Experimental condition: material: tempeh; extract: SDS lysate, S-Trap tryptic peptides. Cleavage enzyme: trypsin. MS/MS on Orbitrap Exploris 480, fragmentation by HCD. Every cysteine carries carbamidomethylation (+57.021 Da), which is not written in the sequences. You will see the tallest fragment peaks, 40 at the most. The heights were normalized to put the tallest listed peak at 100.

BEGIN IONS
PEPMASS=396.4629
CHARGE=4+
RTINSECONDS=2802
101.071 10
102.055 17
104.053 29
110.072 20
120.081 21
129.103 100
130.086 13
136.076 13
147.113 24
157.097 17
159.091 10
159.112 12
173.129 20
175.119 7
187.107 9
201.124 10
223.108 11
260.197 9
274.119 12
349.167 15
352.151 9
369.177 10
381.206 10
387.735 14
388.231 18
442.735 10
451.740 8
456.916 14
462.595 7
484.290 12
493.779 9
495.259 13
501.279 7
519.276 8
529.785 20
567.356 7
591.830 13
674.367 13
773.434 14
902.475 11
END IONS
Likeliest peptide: VDWKETQEAHVLK (99%)
Calculated monoisotopic mass: 1581.8151 Da
Intensity explained: 44%
Cleavages seen: 6 of 12
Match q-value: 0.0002
Residues whose order the peaks leave open: K4-E8, A9-V11
Fragment matches:
101.071 → imm(Q)
102.055 → imm(E)
110.072 → imm(H)
129.103 → y1-H2O
130.086 → y1-NH3
147.113 → y1
159.091 → imm(W)
187.107 → a2
260.197 → y2
456.916 → y11^3+
495.259 → y12^3+
519.276 → y9-NH3^2+
567.356 → y5
591.830 → y10^2+